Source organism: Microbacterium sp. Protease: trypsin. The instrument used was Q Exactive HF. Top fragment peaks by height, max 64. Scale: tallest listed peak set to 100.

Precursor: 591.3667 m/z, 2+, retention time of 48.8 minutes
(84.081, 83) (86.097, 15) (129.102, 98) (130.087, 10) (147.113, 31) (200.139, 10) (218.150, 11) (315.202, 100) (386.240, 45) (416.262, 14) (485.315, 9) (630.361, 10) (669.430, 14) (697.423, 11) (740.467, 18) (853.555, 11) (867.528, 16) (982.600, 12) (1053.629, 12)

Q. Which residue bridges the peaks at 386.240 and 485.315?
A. With a residue mass of 99.068, valine (V) matches the gap of 99.075.

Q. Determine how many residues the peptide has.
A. 12 residues long.

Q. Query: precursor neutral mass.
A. That works out to 1180.719 Da: (m/z − 1.00728) × 2.

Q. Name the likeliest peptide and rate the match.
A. {"KAELAALVAPAK": "firm"}

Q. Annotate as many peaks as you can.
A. 147.11 is y1 | 218.15 is y2 | 315.20 is y3 | 386.24 is y4 | 485.32 is y5 | 669.43 is y7 | 740.47 is y8 | 853.56 is y9 | 982.60 is y10 | 1053.63 is y11 | 200.14 is b2 | 697.42 is b7 | 867.53 is b9 | 129.10 is y1-H2O | 130.09 is y1-NH3 | 84.08 is K-NH3 immonium | 86.10 is L/I immonium